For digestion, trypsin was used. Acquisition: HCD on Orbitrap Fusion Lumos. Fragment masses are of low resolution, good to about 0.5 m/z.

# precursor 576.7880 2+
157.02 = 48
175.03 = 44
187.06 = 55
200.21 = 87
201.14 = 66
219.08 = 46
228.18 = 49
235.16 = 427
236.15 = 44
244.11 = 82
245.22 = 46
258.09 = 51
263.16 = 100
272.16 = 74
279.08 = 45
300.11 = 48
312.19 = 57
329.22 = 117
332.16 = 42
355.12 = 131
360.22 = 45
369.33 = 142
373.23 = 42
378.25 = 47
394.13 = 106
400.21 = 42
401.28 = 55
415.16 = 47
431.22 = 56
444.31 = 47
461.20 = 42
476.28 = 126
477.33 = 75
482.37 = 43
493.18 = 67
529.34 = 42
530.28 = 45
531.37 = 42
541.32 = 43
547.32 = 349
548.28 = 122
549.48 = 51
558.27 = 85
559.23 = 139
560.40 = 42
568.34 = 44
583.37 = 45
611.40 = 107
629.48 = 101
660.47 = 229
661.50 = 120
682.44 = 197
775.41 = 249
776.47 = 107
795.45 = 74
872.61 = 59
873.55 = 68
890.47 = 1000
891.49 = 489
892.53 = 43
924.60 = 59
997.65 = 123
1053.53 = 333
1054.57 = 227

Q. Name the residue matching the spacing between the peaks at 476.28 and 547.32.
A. The step is 71.04; alanine (A) has residue mass 71.04 and matches it.

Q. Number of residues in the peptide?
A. Residues: 10.

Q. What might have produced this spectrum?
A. VYDDIAFGPR (0.99)

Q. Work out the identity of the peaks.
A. y8+ = 890.47; y8+ isotope = 891.49; a2+ = 235.16; y5+ = 547.32; y9+ = 1053.53; y7+ = 775.41; y6+ = 660.47; y9+ isotope = 1054.57; y4+ = 476.28; y5+ isotope = 548.28; y6+ isotope = 661.50; y3+ = 329.22; y7+ isotope = 776.47; b2+ = 263.16; y2+ = 272.16; b4+ = 493.18; y3-NH3+ = 312.19; b3+ = 378.25; y5-NH3+ = 530.28; b3-H2O+ = 360.22; y1+ = 175.03; y5-H2O+ = 529.34

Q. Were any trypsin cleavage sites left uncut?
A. None.

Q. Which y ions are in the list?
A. y1, y2, y3, y4, y5, y6, y7, y8 and y9.

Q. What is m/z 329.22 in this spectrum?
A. m/z 329.22 is assigned as y3+, that is, the last 3 residues (GPR), charge 1+.

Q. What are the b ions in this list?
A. b2, b3 and b4.